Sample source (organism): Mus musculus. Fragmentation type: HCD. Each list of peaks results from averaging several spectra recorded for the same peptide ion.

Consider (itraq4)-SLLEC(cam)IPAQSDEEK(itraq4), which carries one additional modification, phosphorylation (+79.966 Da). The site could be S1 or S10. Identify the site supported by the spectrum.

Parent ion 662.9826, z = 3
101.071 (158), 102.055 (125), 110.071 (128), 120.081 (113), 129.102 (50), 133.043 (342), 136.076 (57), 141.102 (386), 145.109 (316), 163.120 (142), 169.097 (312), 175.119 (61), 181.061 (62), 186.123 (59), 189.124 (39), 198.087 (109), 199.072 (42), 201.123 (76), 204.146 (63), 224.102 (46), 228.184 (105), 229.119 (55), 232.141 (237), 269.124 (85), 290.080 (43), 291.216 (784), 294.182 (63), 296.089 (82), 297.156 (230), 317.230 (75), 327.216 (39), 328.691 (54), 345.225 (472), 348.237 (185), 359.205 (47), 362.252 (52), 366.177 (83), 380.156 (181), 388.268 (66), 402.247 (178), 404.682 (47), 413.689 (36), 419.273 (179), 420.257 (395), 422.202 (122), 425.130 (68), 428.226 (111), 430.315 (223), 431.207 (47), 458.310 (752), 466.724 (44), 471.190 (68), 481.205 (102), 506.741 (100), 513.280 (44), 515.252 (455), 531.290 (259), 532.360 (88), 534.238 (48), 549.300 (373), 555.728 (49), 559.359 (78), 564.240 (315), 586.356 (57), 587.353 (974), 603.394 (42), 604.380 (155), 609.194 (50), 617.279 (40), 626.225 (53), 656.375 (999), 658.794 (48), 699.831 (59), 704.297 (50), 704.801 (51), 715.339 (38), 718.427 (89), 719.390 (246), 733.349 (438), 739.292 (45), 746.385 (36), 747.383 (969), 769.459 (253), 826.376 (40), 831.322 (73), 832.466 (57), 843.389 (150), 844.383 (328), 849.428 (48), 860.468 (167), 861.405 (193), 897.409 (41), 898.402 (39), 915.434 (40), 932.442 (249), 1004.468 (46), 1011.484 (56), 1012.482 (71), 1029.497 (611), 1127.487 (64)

Site: S10. Peptide: (itraq4)-SLLEC(cam)IPAQS(ph)DEEK(itraq4). Placement on S10 fits b3 at 458.310, b4 at 587.353 and b5 at 747.383; placement on S1 does not.

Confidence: 0.99
Fragment annotation:
- y1, 291.216
- y2, 420.257
- y3, 549.300
- y5, 831.322
- y8++, 564.240
- b1, 232.141
- b2, 345.225
- b3, 458.310
- b4, 587.353
- b5, 747.383
- b6, 860.468
- y2-H2O, 402.247
- y3-H2O, 531.290
- y5-H3PO4, 733.349
- y6-H3PO4, 861.405
- y6-H3PO4++, 431.207
- y6-H2O++, 471.190
- y7-H3PO4, 932.442
- y7-H3PO4++, 466.724
- y8-H3PO4, 1029.497
- y8-H3PO4++, 515.252
- y8-NH3++, 555.728
- b2-H2O, 327.216
- a1, 204.146
- a2, 317.230
- a3, 430.315
- a4, 559.359
- a5, 719.390
- a6, 832.466
- internal PA-CO, 141.102
- internal PA, 169.097
- internal EC(cam), 290.080
- internal PAQ, 297.156
- imm. Q, 101.071
- imm. E, 102.055
- imm. C(cam), 133.043
- tag ion, 145.109